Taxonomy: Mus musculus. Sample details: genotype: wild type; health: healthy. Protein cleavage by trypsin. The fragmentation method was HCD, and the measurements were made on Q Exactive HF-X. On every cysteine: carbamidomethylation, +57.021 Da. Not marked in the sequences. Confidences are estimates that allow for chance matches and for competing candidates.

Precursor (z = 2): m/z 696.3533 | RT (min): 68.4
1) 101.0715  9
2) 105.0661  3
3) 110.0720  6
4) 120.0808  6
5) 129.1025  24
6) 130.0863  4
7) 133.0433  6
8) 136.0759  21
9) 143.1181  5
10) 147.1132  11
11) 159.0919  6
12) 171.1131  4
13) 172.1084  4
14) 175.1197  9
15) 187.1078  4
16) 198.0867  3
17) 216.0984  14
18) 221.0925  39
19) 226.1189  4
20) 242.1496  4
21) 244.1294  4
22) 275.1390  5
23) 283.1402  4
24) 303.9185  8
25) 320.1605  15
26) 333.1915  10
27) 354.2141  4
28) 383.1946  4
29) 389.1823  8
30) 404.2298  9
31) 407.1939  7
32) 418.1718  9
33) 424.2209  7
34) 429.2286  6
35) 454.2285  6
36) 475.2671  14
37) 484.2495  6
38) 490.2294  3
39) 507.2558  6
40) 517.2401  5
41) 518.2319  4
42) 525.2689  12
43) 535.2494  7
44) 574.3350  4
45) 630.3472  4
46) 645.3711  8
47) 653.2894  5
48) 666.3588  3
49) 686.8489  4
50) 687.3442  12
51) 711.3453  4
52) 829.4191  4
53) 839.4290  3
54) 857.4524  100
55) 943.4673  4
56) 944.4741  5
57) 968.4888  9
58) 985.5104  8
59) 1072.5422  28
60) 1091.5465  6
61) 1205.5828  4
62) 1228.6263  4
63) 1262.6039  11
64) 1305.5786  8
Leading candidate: YGVSQPDAVAAWK, firm
Modified residues: none | Elemental formula: C64H94N16O19 | Explained intensity: 76% | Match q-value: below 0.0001 | Organism: Mus musculus | Measured neutral mass: 1390.692 Da
Ions assigned: immonium Q at 101.0715, y(1)-H2O at 129.1025, y(1)-NH3 at 130.0863, immonium Y at 136.0759, int AV-CO at 143.1181, y(1) at 147.1132, immonium W at 159.0919, int AV at 171.1131, int VS at 187.1078, int SQ-H2O at 198.0867, int SQ at 216.0984, b(2) at 221.0925, int QP at 226.1189, int AVA at 242.1496, int GVS at 244.1294, b(3) at 320.1605, y(2) at 333.1915, int PDAV at 383.1946, b(4)-H2O at 389.1823, y(3) at 404.2298, b(4) at 407.1939, y(8) 2+ at 429.2286, int PDAVA at 454.2285, y(4) at 475.2671, y(9)-H2O 2+ at 484.2495, a(5) at 507.2558, b(5)-H2O at 517.2401, int PDAVAA at 525.2689, b(5) at 535.2494, y(5) at 574.3350, y(6) at 645.3711, precursor-H2O 2+ at 687.3442, y(8) at 857.4524, y(9)-NH3 at 968.4888, y(9) at 985.5104, y(10) at 1072.5422, y(12) at 1228.6263